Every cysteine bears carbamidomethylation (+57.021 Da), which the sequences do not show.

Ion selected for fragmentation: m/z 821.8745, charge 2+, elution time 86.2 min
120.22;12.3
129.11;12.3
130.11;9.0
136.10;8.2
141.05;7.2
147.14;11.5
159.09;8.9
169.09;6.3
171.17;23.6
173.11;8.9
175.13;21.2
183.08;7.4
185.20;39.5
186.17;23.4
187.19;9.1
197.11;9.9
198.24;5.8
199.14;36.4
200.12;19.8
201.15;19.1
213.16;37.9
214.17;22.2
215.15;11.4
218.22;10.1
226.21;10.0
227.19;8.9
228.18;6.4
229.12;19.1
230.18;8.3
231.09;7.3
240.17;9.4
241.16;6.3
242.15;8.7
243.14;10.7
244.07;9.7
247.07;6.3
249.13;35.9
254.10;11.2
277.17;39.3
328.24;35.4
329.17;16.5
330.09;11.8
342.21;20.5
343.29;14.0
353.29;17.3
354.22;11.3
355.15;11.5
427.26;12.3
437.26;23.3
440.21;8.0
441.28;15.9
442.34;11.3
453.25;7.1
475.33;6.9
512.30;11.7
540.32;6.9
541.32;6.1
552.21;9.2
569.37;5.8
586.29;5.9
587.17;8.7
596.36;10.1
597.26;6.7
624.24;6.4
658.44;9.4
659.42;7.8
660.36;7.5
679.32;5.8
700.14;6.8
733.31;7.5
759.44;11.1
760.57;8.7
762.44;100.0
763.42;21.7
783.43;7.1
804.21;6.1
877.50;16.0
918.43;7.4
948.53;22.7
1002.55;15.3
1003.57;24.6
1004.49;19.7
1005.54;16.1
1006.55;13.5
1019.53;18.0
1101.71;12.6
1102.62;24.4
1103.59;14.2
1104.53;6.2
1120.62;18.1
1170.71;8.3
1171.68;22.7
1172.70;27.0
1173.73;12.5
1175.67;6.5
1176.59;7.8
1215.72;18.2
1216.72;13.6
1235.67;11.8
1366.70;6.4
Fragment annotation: 175.13 y1 | 437.26 y3 | 762.44 y6 | 877.50 y7 | 948.53 y8 | 1019.53 y9 | 1120.62 y10 | 1235.67 y11 | 1366.70 y12 | 277.17 b2 | 624.24 b5 | 1002.55 y9-NH3 | 1102.62 y10-H2O | 249.13 a2 | 596.36 a5 | 136.10 Y immonium | 763.42 y6 isotope
Proposed peptide: FEMDTAADPLDVYR [secure]
Monoisotopic mass: 1641.7345 Da
Mass error: -0.0 ppm
Matched intensity: 28%
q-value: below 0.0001
Source protein: Anthranilate synthase component 1 (trpE, A0QX93)
Position in protein: 276-289
Species: Mycolicibacterium smegmatis
Observed mass: 1641.734 Da

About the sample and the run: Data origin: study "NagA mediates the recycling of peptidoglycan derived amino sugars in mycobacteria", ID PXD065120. The sample was obtained from Mycolicibacterium smegmatis. The sample: material: whole cells; medium: Middlebrook 7H9; time: mid-exponential phase (OD600 0.8); genotype: nagA deletion mutant. Digestion: trypsin. The experiment used Orbitrap Fusion as its mass spectrometer. MS2 resolution: low (0.5 m/z tolerance).